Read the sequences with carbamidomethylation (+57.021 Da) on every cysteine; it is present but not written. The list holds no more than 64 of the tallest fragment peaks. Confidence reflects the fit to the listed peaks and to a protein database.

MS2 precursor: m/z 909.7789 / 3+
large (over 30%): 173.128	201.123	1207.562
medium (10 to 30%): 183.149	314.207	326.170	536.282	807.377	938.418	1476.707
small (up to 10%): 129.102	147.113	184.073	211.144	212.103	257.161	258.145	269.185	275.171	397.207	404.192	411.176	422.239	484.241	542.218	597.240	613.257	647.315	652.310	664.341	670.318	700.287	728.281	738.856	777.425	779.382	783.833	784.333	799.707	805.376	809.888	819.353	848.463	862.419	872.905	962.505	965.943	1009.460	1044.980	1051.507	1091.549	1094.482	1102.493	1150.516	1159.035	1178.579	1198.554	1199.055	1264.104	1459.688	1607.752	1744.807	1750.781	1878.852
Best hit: TVIPLDASWHMPNSSENALQNFQK
Match probability: 0.99
Modifications: none
Elemental formula: C120H183N33O38S
Calculated mass: 2726.3122 Da
Mass error: +1.0 ppm
Matched intensity: 83%
Cleavages seen: 20 of 23
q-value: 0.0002
Organism: Phaffia rhodozyma
Precursor neutral mass: 2726.315 Da
Order taken from the database: T1-V2, P12-S14
Peaks accounted for:
- 129.102: y1-18
- 147.113: y1
- 173.128: a2
- 183.149: int IP-28
- 201.123: b2
- 211.144: int IP
- 212.103: int PN
- 257.161: y2-18
- 258.145: y2-17
- 275.171: y2
- 314.207: b3
- 326.170: int PLD
- 397.207: int PLDA
- 411.176: int SWH
- 422.239: y3
- 484.241: int PLDAS
- 536.282: y4
- 542.218: int SWHM
- 647.315: y5-17
- 664.341: y5
- 670.318: int PLDASW
- 738.856: y13^2+
- 777.425: y6
- 805.376: y21^3+
- 809.888: b15-18^2+
- 848.463: y7
- 872.905: y15^2+
- 962.505: y8
- 965.943: y16^2+
- 1009.460: y17^2+
- 1044.980: y18^2+
- 1091.549: y9
- 1102.493: y19^2+
- 1150.516: y20-17^2+
- 1159.035: y20^2+
- 1178.579: y10
- 1198.554: y21-18^2+
- 1199.055: y21-17^2+
- 1207.562: y21^2+
- 1264.104: y22^2+
- 1459.688: y13-17
- 1476.707: y13
- 1607.752: y14
- 1744.807: y15

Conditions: In terms of species, the sample is from Phaffia rhodozyma. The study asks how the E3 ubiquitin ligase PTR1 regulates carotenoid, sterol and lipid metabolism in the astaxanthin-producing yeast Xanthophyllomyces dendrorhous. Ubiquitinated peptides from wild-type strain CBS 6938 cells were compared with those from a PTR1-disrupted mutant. Sample details: strain: CBS 6938; material: cells; time: 12 h culture; extract: K-ε-GG ubiquitin remnant peptide enrichment. Proteolysis was carried out with trypsin. Data were collected with HCD fragmentation on Q Exactive HF-X.